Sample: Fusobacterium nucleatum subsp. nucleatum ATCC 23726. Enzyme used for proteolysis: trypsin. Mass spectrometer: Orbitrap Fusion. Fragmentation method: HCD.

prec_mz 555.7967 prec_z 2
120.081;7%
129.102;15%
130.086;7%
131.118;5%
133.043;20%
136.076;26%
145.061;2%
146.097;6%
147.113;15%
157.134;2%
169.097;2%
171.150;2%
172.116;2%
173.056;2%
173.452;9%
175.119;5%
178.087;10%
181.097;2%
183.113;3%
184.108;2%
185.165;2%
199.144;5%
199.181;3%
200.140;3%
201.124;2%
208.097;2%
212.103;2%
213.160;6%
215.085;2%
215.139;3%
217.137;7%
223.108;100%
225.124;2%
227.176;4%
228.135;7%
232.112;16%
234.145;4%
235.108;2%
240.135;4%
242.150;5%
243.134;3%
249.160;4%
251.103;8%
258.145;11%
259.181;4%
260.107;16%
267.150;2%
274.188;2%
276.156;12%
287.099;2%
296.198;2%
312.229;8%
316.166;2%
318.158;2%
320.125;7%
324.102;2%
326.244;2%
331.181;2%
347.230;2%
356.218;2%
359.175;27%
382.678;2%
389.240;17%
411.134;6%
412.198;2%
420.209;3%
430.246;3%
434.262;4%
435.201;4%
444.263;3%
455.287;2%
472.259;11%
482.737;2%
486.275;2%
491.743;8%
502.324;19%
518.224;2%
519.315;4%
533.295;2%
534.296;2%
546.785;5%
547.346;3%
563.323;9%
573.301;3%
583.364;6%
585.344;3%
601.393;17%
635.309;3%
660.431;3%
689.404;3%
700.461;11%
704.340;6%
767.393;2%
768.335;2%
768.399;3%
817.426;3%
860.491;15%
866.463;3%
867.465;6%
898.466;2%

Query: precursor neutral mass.
Subtract 1.00728 from the m/z and multiply the result by 2: 1109.579 Da.

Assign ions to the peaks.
[(147.113, "y1 +K"), (276.156, "y2 +E"), (389.240, "y3 +L"), (502.324, "y4 +L"), (601.393, "y5 +V"), (700.461, "y6 +V"), (860.491, "y7 +C(+57.02)"), (251.103, "b2 +SY"), (411.134, "b3 +C(+57.02)"), (129.102, "y1-H2O"), (130.086, "y1-NH3"), (258.145, "y2-H2O"), (704.340, "b6-H2O"), (817.426, "b7-H2O"), (223.108, "a2"), (171.150, "internal-VV-CO"), (185.165, "internal-VL-CO"), (199.144, "internal-VV"), (199.181, "internal-LL-CO"), (213.160, "internal-VL"), (215.139, "internal-LE-CO"), (225.124, "internal-LE-H2O"), (227.176, "internal-LL"), (232.112, "internal-C(+57.02)V-CO"), (243.134, "internal-LE"), (260.107, "internal-C(+57.02)V"), (312.229, "internal-VVL"), (324.102, "internal-YC(+57.02)"), (326.244, "internal-VLL"), (356.218, "internal-LLE"), (359.175, "internal-C(+57.02)VV"), (455.287, "internal-VLLE"), (472.259, "internal-C(+57.02)VVL"), (133.043, "Imm-C(cam)"), (136.076, "Imm-Y")]

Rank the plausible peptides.
SYC(+57.02)VVLLEK [99%]
Probable second peptide in the scan: DGNYIISISK, charge 2, m/z 555.30; its peaks: b2 173.056, y2 234.145, b3 287.099, y3 347.230, y4 434.262, y5 547.346, y6 660.431